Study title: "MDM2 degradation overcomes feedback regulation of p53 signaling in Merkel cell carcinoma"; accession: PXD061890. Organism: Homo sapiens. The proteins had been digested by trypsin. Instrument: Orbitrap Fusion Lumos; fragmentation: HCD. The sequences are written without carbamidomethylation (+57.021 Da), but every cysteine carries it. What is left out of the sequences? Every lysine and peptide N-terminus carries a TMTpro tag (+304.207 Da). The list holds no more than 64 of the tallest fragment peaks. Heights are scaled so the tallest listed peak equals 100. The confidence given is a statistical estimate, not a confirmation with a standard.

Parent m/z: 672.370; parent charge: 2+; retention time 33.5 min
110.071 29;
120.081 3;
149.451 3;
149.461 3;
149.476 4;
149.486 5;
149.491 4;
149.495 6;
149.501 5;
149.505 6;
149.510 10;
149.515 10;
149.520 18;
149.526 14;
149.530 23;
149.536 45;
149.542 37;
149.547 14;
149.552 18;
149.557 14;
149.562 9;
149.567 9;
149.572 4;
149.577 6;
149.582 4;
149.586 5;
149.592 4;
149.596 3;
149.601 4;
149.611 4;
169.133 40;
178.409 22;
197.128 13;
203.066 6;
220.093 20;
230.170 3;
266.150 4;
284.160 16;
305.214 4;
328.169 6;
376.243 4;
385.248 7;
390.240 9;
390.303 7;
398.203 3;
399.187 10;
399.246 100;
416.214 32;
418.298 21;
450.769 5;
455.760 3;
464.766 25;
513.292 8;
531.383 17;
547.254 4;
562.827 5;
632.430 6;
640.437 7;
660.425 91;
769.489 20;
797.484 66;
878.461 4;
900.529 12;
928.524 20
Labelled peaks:
ion	m/z
imm H	110.071
int PV-CO	169.133
int PV	197.128
y2-NH3	203.066
y2	220.093
int PVS-H2O	266.150
int PVS	284.160
cleaved tag	305.214
int MPV	328.169
b4-H2O^2	390.240
a1	390.303
y4-H2O	398.203
y4-NH3	399.187
b4^2	399.246
y4	416.214
b1	418.298
b5-H2O^2	455.760
b5^2	464.766
b6^2	513.292
b2	531.383
y5	547.254
b7^2	562.827
a3	632.430
b3	660.425
a4	769.489
b4	797.484
a5	900.529
b5	928.524
Rank 1: ILEHMPVSN
Reliability: firm, 99%
Elemental formula: C53[13C]7H99N13[15N]2O17S
Theoretical neutral mass: 1342.7240 Da
Explained intensity: 63%
Bond coverage: 7 of 8
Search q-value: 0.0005
Protein's organism: Homo sapiens
Specificity: one end was not made by the enzyme
Residues the ladder does not order: S8-N9